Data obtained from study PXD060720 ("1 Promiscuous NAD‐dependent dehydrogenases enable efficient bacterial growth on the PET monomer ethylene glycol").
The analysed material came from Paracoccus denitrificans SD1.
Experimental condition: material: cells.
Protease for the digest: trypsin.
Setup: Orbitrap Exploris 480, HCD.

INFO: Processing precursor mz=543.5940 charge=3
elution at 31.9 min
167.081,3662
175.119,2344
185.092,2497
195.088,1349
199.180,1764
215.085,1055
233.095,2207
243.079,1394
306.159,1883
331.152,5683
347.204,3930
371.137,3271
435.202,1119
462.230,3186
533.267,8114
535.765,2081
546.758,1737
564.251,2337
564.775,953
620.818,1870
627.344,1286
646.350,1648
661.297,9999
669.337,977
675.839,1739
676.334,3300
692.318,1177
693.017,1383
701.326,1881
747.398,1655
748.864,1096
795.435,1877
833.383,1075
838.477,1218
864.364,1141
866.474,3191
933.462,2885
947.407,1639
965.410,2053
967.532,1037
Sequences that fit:
- EMQLGHGETIADTAR - very high, 99%
Mods: none; Chemical formula: C66H109N21O25S; Monoisotopic mass: 1627.7624 Da; Precursor error: -1.4 ppm; Share of listed intensity explained: 48%; Bond coverage: 10 of 14; Protein: Ornithine carbamoyltransferase (argF, A1B3N7); Location: 81-95; Protein's organism: Paracoccus denitrificans; Measured neutral mass: 1627.760 Da
Peaks accounted for: 175.119 [y1], 195.088 [int GH], 233.095 [a2], 243.079 [b2-18], 347.204 [y3], 371.137 [b3-18], 462.230 [y4], 533.267 [y5], 535.765 [y10^2], 620.818 [y12^2], 646.350 [y6], 675.839 [y13-18^2], 676.334 [y13-17^2], 692.318 [b13^2], 747.398 [y7], 864.364 [b8-18], 933.462 [y9], 965.410 [b9-18]
Probably mixed in: LLDREPAATPEEMR [z=3] - 306.159 [y2], 435.202 [y3], 627.344 [b5], 661.297 [y5], 795.435 [b7], 833.383 [y7], 866.474 [b8]